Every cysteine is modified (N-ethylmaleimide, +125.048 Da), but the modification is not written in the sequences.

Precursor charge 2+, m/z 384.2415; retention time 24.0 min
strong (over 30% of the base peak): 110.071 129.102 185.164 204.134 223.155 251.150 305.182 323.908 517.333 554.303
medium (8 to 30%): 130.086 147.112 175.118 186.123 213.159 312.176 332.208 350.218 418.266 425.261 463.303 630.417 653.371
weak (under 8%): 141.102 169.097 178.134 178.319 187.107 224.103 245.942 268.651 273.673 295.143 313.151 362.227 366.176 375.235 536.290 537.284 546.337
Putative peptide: HLVLTGK [0.99]
Mods: none; Precursor mass error: -2.2 ppm; Backbone bonds with an ion: 6 of 6; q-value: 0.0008; Residues whose order the peaks leave open: none
Annotation: y1 147.112 | y2 204.134 | y3 305.182 | y4 418.266 | y5 517.333 | y6 630.417 | b2 251.150 | b3 350.218 | b4 463.303 | y1-18 129.102 | y1-17 130.086 | y2-18 186.123 | y2-17 187.107 | b3-18 332.208 | b5-18 546.337 | b5-18^2+ 273.673 | a2 223.155 | precursor-18^2+ 375.235 | int. LV-28 185.164 | int. LV 213.159 | H immonium 110.071

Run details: Species in the dataset: Yarrowia lipolytica and Rhodotorula toruloides. Conditions of this sample: strain: IFO0880; material: cells; method: label-free data-dependent acquisition, Orbitrap Fusion Lumos. Peptides were produced with trypsin as the protease. Dissociation method: HCD.